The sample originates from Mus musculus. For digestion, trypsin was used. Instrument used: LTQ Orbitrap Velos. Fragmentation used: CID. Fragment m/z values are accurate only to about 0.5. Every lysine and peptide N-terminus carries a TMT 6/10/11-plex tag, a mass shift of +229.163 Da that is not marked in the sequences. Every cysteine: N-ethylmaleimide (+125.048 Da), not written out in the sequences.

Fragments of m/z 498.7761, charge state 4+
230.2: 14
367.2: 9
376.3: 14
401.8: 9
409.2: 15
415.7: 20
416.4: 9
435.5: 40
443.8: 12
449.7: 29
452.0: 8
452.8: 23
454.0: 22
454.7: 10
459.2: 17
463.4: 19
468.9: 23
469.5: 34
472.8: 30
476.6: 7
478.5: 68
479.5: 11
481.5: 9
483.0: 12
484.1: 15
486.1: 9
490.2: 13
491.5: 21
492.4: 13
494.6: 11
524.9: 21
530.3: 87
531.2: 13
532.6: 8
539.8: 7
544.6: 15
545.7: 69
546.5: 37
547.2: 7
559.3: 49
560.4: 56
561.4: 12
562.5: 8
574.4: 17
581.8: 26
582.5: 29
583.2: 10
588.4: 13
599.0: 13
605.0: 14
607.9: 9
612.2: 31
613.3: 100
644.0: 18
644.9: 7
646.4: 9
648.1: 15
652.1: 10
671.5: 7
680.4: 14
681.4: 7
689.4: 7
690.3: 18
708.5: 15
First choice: RCSEAFVREPSK - 99%
Modifications: only the fixed ones
Elemental formula: C81[13C]8H144N22[15N]2O25S
Explained intensity: 25%
Bonds covered: 8 of 11
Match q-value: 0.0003
Organism: Mus musculus
Order not shown by the fragments: R1-S3, A5-F6
Fragment assignments: 376.3 y_1 +K | 463.4 y_2 +S | 560.4 y_3 +P | 689.4 y_4 +E | 472.8 y_6²⁺ +VR | 581.8 y_8²⁺ +AF | 646.4 y_9²⁺ +E | 524.9 b_6²⁺ | 574.4 b_7²⁺ +V | 435.5 b_8³⁺ +R | 478.5 b_9³⁺ +E | 539.8 b_11³⁺ +PS | 671.5 y_4-H2O | 561.4 y_3 isotope